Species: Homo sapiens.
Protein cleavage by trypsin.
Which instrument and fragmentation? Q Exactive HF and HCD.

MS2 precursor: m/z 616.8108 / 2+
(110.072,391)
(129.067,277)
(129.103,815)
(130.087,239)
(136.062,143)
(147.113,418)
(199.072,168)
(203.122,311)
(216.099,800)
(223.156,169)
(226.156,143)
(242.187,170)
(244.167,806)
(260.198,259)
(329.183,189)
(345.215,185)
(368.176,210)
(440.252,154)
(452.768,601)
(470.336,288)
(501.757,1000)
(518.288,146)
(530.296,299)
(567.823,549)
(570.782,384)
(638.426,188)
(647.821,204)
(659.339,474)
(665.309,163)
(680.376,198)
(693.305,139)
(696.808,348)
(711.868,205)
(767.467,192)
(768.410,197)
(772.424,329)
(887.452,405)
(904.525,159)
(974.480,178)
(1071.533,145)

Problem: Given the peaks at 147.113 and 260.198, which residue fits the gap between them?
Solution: The two peaks differ by 113.085; this matches leucine or isoleucine (L/I), residue mass 113.084.

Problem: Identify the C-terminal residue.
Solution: That is lysine (K).

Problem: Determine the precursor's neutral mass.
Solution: First m/z − 1.00728, then × 2: 1231.607 Da.

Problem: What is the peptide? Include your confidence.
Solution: VMHEVS[Phospho]PILK 99%

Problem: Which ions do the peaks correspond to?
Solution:
  147.11 y(1)
  260.20 y(2)
  470.34 y(4)
  501.76 y(8)++
  368.18 b(3)
  129.10 y(1)-H2O
  130.09 y(1)-NH3
  242.19 y(2)-H2O
  638.43 y(6)-H3PO4
  767.47 y(7)-H3PO4
  904.53 y(8)-H3PO4
  452.77 y(8)-H3PO4++
  518.29 y(9)-H3PO4++
  665.31 b(6)-H3PO4
  203.12 a(2)
  567.82 precursor-H3PO4++
  110.07 H immonium

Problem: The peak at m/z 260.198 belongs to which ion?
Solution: Peak at m/z 260.198, assigned y(2): the last 2 residues (LK), charge 1+.

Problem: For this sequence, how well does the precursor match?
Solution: Error in ppm: +2.8 (calculated m/z 616.8091).

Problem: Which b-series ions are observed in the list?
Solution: b3.